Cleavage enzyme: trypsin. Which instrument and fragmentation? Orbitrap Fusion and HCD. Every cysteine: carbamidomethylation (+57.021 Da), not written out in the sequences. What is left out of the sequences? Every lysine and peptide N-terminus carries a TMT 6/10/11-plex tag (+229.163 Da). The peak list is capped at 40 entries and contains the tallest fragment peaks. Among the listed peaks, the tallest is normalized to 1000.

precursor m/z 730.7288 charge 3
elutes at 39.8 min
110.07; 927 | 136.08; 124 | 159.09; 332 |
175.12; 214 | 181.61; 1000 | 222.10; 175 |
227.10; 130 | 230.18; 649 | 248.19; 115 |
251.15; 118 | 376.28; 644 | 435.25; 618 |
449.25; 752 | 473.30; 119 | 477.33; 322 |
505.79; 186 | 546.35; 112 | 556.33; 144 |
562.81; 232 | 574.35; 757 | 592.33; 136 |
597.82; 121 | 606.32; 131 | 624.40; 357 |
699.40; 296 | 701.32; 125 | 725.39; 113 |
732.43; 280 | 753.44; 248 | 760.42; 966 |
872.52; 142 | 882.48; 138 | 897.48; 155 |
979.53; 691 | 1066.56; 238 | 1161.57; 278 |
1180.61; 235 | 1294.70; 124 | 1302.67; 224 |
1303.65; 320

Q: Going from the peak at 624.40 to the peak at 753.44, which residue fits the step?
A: The residue mass of glutamate (E) is 129.04, which matches the gap of 129.04.

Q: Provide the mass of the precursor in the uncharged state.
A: 2189.165 Da, obtained as 3 × (m/z − 1.00728).

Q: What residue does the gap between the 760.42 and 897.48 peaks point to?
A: The observed gap, 137.06, agrees with the residue mass of histidine (H), 137.06.

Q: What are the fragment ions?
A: 376.28: y1; 477.33: y2; 624.40: y3; 753.44: y4; 882.48: y5; 979.53: y6; 1066.56: y7; 1180.61: y8; 473.30: b3; 574.35: b4; 760.42: b5; 897.48: b6; 449.25: b6²⁺; 505.79: b7²⁺; 562.81: b8²⁺; 606.32: b9²⁺; 556.33: b4-H2O; 597.82: b9-NH3²⁺; 546.35: a4; 732.43: a5; 227.10: internal PE; 251.15: internal HL; 110.07: imm H; 159.09: imm W

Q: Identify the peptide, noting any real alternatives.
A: GVSTWHLNSPEEFTK (very strong, 99%)

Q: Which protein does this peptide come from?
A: Hydrogenase-2 large chain (hybC, P0ACE1), residues 136 to 150.

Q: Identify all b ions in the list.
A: b3, b4, b5, b6, b7, b8 and b9.

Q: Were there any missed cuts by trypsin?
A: The peptide contains none.